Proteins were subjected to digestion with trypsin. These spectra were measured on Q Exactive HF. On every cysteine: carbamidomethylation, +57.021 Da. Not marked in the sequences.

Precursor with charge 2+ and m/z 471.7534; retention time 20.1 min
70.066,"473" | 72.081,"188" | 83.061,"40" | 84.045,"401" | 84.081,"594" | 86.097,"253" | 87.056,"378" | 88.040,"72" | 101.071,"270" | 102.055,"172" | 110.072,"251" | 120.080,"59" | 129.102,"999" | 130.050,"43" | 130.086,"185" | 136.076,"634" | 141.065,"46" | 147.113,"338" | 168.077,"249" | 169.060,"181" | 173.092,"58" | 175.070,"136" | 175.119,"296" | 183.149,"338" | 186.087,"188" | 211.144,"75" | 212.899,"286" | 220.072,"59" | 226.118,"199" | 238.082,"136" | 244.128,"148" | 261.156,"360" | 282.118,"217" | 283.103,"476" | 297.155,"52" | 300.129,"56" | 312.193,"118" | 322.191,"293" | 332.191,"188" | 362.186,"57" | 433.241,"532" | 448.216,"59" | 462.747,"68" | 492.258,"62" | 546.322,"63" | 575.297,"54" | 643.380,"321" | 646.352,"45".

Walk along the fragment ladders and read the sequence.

The precursor has m/z 471.7534 and charge 2+, which gives a neutral mass of 941.492 Da.

y series, reading in from the C-terminus, initial value water plus a proton (19.018):
y1 147.113: +128.095 = K
y2 261.156: +114.043 = N
y3 332.191: +71.035 = A
y4 433.241: +101.050 = T
y5 546.322: +113.081 = L/I
y6 643.380: +97.058 = P
The gap from the last y ion to the whole peptide (MH+) is 299.12, which corresponds to residues left unassigned

b series, read from the N-terminus, starting from a proton (1.007):
b2 186.087: +185.080 = a gap, perhaps A + N, or G + Q
b3 300.129: +114.042 = N

Sequence with mass gaps: [185.080 Da]NPLTANK. Read L as L or I.

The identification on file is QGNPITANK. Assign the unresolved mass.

QG accounts for the 185.080 gap (calc. 185.080).
Peptide mass: 941.493 Da (calculated).

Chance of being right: 0.99
Fragment matches:
Imm-P 70.066
Imm-Q-17 84.045
Imm-K-17 84.081
Imm-L/I 86.097
Imm-N 87.056
a(1) 101.071
y(1)-18 129.102
y(1)-17 130.086
y(1) 147.113
b(2)-18 168.077
b(2)-17 169.060
internal TA 173.092
internal PI-28 183.149
b(2) 186.087
internal PI 211.144
y(2)-17 244.128
y(2) 261.156
b(3)-18 282.118
b(3)-17 283.103
b(3) 300.129
internal PIT 312.193
y(6)^2 322.191
y(3) 332.191
y(4) 433.241
p-18^2 462.747
b(5)-18 492.258
y(5) 546.322
y(6) 643.380